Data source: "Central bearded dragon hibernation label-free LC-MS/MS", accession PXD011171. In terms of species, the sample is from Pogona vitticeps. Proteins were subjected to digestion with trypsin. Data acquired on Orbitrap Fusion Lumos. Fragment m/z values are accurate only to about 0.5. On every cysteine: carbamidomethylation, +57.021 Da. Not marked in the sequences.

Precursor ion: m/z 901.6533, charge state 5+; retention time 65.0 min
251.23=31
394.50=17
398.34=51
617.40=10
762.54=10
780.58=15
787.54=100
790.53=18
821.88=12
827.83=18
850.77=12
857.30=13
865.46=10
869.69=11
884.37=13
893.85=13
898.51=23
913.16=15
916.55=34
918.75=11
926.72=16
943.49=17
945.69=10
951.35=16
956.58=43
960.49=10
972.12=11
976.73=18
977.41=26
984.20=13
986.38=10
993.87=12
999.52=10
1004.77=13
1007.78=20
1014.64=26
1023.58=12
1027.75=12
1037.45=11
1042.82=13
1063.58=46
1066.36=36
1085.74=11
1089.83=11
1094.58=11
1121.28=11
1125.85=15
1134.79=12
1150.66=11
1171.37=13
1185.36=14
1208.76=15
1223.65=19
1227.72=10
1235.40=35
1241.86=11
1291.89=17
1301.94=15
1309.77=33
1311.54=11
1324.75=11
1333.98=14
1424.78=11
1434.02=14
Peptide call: IHFPLATYAPVISAEKAYHEQLSVAEITNSCFEPANQMVK
Est. probability: 0.90
Modifications: only the fixed ones
Elemental formula: C203H311N51O61S2
Calculated mass: 4503.2243 Da
Precursor mass error: +1.3 ppm
Bond coverage: 13 of 39
Protein's organism: Pogona vitticeps
Neutral mass: 4503.230 Da
Residues whose order the peaks leave open: I1-H2, P4-T7, P10-L22, S23-V24, A25-E26, I27-T28, N29-S30, P34-K40
Explained peaks: y7 (787.54), b3 (398.34), y9 (1063.58), b26+++ (956.58), y8 (916.55), b2 (251.23), b9 (1014.64), y10 (1223.65), b22+++ (827.83), b8 (943.49), y7++ (394.50), b7 (780.58), b26++ (1434.02), b24++ (1333.98), b24-H2O++ (1324.75), y12 (1424.78), b7-H2O (762.54)